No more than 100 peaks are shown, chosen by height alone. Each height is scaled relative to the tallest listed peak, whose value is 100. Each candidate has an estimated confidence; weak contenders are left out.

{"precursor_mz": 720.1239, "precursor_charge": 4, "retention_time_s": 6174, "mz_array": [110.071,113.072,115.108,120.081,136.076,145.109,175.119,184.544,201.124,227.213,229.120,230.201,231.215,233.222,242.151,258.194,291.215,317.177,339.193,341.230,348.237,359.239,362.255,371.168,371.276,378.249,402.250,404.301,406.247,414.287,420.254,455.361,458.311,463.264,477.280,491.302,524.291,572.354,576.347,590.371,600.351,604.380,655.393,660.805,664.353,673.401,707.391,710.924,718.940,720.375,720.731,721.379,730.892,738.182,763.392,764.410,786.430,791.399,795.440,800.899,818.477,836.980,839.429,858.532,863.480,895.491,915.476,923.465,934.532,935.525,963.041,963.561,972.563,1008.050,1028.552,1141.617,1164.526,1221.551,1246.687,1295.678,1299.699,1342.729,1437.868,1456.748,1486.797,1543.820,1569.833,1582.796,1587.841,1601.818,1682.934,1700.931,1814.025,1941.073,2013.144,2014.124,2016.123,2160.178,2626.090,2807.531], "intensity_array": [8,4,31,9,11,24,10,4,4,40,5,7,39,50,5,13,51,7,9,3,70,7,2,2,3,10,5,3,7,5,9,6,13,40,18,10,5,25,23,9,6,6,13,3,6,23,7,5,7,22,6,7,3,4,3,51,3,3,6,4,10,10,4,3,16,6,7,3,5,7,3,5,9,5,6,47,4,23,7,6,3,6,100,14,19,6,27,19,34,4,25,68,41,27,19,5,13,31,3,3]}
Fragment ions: 115.108 is reporter | 120.081 is imm(F) | 136.076 is imm(Y) | 145.109 is tag ion | 291.215 is y1 | 406.247 is y2 | 477.280 is y3 | 572.354 is y4-H2O | 590.371 is y4 | 664.353 is b8++ | 763.392 is b10-H2O++ | 800.899 is b11++ | 818.477 is y6 | 1141.617 is b7 | 1456.748 is b9 | 1582.796 is b11-H2O
Interpretation: [+144.1021]-YK[+144.1021]VEFADWESGMNTIDLLADK[+144.1021] [almost certain]
PTMs: an iTRAQ 4-plex tag on the N-terminus, an iTRAQ 4-plex tag on K2 and an iTRAQ 4-plex tag on K21 | Matched intensity: 20% | Backbone bonds with an ion: 9 of 20 | Residues whose order the peaks leave open: Y1-D7, S10-G11, M12-I15, D16-L17

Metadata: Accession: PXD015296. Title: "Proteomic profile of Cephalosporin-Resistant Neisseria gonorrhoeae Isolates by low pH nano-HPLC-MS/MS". This sample is of Neisseria gonorrhoeae origin. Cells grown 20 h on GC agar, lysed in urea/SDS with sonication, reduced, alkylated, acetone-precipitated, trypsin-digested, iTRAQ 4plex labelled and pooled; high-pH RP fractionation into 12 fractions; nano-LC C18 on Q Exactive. Recorded for this sample: material: cells; medium: GC agar; time: 20 h growth; extract: whole-cell lysate, tryptic peptides; itraq channels: reference strain ATCC 49226 (114) and three cephalosporin-resistant clinical isolates (115, 116, 117). Digestion: trypsin. Acquisition instrument: Q Exactive.